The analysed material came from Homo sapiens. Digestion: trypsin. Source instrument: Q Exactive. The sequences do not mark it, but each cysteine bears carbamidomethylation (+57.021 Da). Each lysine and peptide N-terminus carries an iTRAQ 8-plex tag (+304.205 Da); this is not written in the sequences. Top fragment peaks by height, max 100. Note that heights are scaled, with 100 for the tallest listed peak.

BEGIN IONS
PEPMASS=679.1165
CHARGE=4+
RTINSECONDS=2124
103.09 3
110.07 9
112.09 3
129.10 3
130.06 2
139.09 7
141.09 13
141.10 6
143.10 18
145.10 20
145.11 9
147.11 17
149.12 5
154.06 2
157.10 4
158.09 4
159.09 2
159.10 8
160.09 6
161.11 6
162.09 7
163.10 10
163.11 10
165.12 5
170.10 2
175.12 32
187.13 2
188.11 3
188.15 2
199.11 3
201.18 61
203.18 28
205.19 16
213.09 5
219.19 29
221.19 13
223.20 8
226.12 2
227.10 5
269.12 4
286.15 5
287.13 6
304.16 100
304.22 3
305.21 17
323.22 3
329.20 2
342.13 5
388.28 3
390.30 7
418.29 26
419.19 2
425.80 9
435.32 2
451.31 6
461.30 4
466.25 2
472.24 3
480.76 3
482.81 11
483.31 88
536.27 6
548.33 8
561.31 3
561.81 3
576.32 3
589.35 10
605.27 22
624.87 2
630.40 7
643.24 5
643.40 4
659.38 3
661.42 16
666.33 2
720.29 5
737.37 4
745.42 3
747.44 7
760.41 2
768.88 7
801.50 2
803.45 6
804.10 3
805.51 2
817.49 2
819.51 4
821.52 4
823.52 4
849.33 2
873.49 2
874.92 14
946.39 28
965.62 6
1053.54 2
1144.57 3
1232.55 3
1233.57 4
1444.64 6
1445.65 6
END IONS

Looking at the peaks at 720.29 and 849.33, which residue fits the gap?
Between the peaks lies a gap of 129.04, matching glutamate (E), for which the residue mass is 129.04.

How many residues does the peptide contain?
Residues: 15.

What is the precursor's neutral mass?
2712.437 Da, calculated as (m/z − 1.00728) × 4.

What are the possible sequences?
IKDPDASKPEDWDER, 0.99

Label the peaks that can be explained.
304.16 y2; 483.31 b3^2; 175.12 y1; 946.39 y7; 418.29 b1; 605.27 y4; 305.21 tag ion; 874.92 y12^2; 589.35 b5^2; 425.80 b2^2; 548.33 internal KD; 768.88 y10^2; 390.30 a1; 287.13 y2-NH3; 965.62 b3; 803.45 internal PDASK; 720.29 y5; 213.09 internal DP; 227.10 internal PE; 286.15 y2-H2O; 342.13 internal PED; 643.24 internal PEDWD; 158.09 y1-NH3; 804.10 b13^3; 112.09 imm. R-NH3; 199.11 internal PE-CO; 659.38 b7-H2O^2; 849.33 y6; 159.09 imm. W; 419.19 y3; 624.87 b6^2; 760.41 internal KDPD

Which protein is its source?
Calreticulin (CALR, P27797), residues 208 to 222.